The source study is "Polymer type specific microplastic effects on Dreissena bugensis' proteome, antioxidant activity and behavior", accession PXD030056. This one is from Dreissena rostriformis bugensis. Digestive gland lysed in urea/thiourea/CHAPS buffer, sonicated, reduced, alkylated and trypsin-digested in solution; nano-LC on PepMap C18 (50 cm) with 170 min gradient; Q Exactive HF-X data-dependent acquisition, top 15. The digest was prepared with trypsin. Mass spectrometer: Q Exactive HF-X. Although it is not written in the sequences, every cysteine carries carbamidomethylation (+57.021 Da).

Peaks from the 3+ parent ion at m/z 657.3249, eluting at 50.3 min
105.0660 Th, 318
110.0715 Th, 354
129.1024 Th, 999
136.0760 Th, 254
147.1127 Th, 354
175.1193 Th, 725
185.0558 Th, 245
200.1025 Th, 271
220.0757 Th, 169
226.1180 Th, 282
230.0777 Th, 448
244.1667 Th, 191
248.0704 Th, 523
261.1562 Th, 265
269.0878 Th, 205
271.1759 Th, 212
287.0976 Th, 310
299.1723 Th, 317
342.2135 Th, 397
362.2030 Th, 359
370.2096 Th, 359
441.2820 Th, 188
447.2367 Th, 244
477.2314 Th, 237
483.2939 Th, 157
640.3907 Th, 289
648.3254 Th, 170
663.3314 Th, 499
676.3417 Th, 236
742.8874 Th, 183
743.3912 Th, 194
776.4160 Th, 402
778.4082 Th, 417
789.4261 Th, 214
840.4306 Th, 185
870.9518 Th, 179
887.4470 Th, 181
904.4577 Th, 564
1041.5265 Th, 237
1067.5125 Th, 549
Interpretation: DNGQASDKIHQISVDTNK
Confidence in the match: high
Modified residues: none
Elemental formula: C80H132N26O32
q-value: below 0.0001
From protein: t-SNARE coiled-coil homology domain-containing protein (DPMN_006300, A0A9D4MV06)
Position in protein: 65-82
Observed mass: 1968.953 Da
Residues the ladder does not order: D1-N2, S6-I9, H10-Q11, S13-V14
Annotated peaks: 129.1024 [y1-H2O+]; 663.3314 [y6+]; 230.0777 [b2+]; 778.4082 [y14++]; 776.4160 [y7+]; 362.2030 [y3+]; 147.1127 [y1+]; 110.0715 [imm H]; 287.0976 [b3+]; 200.1025 [int. QA]; 261.1562 [y2+]; 477.2314 [y4+]; 1041.5265 [y9+]; 269.0878 [b3-H2O+]; 743.3912 [y13++ iso1]; 742.8874 [y13++]; 887.4470 [y8-NH3+]; 870.9518 [y16++]